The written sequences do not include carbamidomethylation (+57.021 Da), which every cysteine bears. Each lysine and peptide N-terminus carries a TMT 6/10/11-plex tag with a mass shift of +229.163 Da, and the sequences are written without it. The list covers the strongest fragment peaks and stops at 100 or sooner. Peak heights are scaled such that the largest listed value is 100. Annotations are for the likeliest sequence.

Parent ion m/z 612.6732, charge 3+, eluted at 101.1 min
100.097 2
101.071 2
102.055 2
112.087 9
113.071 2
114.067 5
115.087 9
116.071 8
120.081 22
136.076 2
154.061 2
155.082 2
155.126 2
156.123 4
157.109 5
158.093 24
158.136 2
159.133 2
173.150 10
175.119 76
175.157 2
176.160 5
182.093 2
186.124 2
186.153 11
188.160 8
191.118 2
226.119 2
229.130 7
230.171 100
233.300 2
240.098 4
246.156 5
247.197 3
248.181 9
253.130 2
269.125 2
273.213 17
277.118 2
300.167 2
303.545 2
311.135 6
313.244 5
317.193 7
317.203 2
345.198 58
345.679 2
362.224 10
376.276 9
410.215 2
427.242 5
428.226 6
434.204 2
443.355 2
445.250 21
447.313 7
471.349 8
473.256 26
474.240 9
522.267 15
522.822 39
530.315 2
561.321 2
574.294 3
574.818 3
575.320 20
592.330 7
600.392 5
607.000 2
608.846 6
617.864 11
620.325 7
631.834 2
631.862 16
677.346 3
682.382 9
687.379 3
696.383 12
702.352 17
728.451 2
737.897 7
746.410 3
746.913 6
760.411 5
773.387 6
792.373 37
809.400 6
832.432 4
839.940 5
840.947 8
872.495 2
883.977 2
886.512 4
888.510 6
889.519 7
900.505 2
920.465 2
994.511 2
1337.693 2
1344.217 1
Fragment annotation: 175.119 [y1 +R]; 246.156 [y2 +A]; 317.193 [y3 +A]; 445.250 [y4 +Q]; 574.294 [y5 +E]; 687.379 [y6 +L]; 522.822 [y7(2+) +K]; 608.846 [y9(2+) +GD]; 682.382 [y10(2+) +F]; 746.410 [y11(2+) +Q]; 345.198 [b1 +D]; 473.256 [b2 +Q]; 620.325 [b3 +F]; 677.346 [b4 +G]; 792.373 [b5 +D]; 575.320 [b6(2+) +K]; 631.862 [b7(2+) +L]; 696.383 [b8(2+) +E]; 760.411 [b9(2+) +Q]; 157.109 [y1-H2O]; 158.093 [y1-NH3]; 229.130 [y2-NH3]; 300.167 [y3-NH3]; 427.242 [y4-H2O]; 428.226 [y4-NH3]; 737.897 [y11-NH3(2+)]; 317.203 [a1]; 592.330 [a3]; 607.000 [precursor-NH3(3+)]; 443.355 [internal KL-CO]; 471.349 [internal KL]; 530.315 [internal GDK]; 600.392 [internal KLE]; 728.451 [internal KLEQ]; 101.071 [Imm-Q]; 102.055 [Imm-E]; 112.087 [Imm-R-NH3]; 120.081 [Imm-F]; 230.171 [cleaved tag]
Match: DQFGDKLEQAAR
Estimated probability: 99%
Also possible: n/a
Molecular formula: C74[13C]8H132N20[15N]2O25; Calculated monoisotopic mass: 1834.9943 Da; Precursor mass error: +1.9 ppm; Intensity explained: 66%; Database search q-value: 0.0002; Protein match: Adenosine kinase (EMIHUDRAFT_434127, R1F2Z0); Residues: 89-100; Observed mass: 1834.998 Da; Residues the ladder does not order: none

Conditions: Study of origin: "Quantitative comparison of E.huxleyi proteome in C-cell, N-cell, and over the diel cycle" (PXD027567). Sampled organism(s): Emiliania huxleyi. Enzyme used for proteolysis: trypsin. The spectra come from Q Exactive HF, and fragmentation was by HCD.